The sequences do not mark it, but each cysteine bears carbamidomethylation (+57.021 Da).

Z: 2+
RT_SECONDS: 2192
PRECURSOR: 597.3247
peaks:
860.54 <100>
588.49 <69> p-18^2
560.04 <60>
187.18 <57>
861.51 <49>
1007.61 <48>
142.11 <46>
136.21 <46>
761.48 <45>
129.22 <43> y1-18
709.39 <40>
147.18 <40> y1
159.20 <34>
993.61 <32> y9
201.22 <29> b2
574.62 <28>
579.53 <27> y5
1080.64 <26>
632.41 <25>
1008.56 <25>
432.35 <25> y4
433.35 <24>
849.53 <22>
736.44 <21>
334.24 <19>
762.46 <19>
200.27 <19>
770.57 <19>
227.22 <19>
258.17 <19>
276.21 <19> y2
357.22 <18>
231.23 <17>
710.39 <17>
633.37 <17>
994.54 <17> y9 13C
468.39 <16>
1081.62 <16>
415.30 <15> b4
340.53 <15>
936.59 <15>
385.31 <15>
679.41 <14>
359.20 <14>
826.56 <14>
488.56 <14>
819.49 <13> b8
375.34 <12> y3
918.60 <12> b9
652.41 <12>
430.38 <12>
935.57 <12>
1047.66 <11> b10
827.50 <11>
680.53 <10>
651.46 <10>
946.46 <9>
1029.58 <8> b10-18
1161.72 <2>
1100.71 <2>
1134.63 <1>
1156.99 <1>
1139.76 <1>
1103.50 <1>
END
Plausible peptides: {"AETLLSFGVEK": "very strong, 99%"}
Elemental formula: C54H88N12O18; Theoretical neutral mass: 1192.6340 Da; Precursor mass error: +0.7 ppm; Bonds covered: 7 of 10; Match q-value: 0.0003; Observed mass: 1192.635 Da

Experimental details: Material from Arabidopsis thaliana was analysed. Affinity purification-mass spectrometry was used to identify proteins interacting with the Arabidopsis histone H3K4 methyltransferase SDG2 and the COMPASS-like subunit S2Lb. Immunoprecipitates from myc-SDG2 and S2Lb-GFP expressing seedlings were compared with wild-type seedling controls across biological replicates. Digestion enzyme: trypsin. The measurements were made on Orbitrap Fusion. MS2 resolution: low (0.5 m/z tolerance).